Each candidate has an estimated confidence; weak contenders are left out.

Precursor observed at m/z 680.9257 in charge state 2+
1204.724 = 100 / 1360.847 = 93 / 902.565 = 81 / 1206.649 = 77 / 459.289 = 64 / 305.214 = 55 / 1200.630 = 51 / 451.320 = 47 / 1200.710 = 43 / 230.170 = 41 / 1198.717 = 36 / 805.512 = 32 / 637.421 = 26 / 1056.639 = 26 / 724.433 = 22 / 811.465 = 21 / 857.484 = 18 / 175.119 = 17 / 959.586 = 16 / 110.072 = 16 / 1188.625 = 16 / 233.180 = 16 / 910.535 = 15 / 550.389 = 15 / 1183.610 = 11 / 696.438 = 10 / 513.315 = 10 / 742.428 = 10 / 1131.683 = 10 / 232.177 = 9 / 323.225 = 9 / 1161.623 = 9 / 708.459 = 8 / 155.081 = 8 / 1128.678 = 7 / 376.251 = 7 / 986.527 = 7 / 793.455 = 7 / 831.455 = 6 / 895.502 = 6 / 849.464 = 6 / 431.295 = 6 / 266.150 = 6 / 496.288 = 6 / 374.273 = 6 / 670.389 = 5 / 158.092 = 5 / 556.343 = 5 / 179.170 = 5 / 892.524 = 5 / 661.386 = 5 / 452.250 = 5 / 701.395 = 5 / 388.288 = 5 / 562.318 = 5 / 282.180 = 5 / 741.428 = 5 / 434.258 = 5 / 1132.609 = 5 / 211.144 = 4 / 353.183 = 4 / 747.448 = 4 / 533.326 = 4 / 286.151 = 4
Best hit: (tmtpro)-PGPPASVK(tmtpro)
Reliability: confident
Calculated mass: 1359.8371 Da
Mass error: -0.2 ppm
Intensity explained: 46%
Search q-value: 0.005
Source protein: Titin (TTN, Q8WZ42)
Organism: Homo sapiens
Precursor neutral mass: 1359.837 Da
Residues whose order the peaks leave open: none
Marked peaks: 1360.847 is parent; 902.565 is y6; 459.289 is b2; 305.214 is tag ion; 451.320 is y1; 805.512 is y5; 637.421 is y3; 724.433 is b5; 811.465 is b6; 959.586 is y7; 910.535 is b7; 550.389 is y2; 696.438 is a5; 708.459 is y4; 793.455 is b6-H2O; 431.295 is a2; 266.150 is PPA internal; 374.273 is a1; 556.343 is b3; 892.524 is b7-H2O; 452.250 is PPASV internal; 353.183 is PPAS internal

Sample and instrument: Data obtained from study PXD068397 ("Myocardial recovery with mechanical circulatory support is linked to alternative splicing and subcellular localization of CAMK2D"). The sample derives from Homo sapiens. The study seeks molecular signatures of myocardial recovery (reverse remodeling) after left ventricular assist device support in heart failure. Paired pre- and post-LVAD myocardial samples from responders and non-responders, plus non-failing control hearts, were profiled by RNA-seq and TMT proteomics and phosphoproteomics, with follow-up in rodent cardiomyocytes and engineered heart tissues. Cleaved with trypsin. Instrument used: Q Exactive HF-X. The peak lists were processed by MaxQuant, which moves fragments of known charge to their 1+ m/z.